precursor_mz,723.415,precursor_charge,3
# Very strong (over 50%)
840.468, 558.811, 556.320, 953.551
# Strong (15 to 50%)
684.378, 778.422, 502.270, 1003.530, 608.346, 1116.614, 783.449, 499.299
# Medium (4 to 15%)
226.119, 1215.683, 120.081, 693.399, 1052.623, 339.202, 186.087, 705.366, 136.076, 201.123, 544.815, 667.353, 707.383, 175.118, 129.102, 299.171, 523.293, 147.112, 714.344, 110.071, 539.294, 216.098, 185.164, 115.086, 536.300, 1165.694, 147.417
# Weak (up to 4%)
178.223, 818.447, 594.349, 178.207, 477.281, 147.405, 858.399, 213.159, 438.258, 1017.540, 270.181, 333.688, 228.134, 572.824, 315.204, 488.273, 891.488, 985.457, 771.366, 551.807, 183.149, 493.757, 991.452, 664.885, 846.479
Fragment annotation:
ion	m/z
y1 +R	175.118
y5	556.320
y6 +Q	684.378
y7 +V	783.449
y8 +G	840.468
y9 +L	953.551
y9 2+	477.281
y10 +V	1052.623
y11 +L	1165.694
b2 +GQ	186.087
b3 +I	299.171
b7	707.383
b8 +A	778.422
b10 +PQ	1003.530
b10 2+	502.270
b11 +L	1116.614
b11 2+	558.811
b12 +V	1215.683
b12 2+	608.346
b13 2+ +L	664.885
b14 2+ +G	693.399
y5-NH3	539.294
y6-NH3	667.353
b10-NH3 2+	493.757
LV-CO internal	185.164
IS internal	201.123
LV internal	213.159
PQ internal	226.119
VQ internal	228.134
VLG internal	270.181
PQL internal	339.202
imm. H	110.071
Proposed sequence: GQIISHAAPQLVLGVQGPNLR
Assignment confidence: 99%
Modified residues: none; Formula: C96H162N30O27; Stretches of unproven order: G1-Q2, I4-A7, P9-Q10, G17-L20

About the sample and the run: The sample: run type: standard; material: synthetic tryptic peptide pool. MS2 spectra: HCD, acquired on Orbitrap Fusion ETD. Sample: chemically synthesised peptides.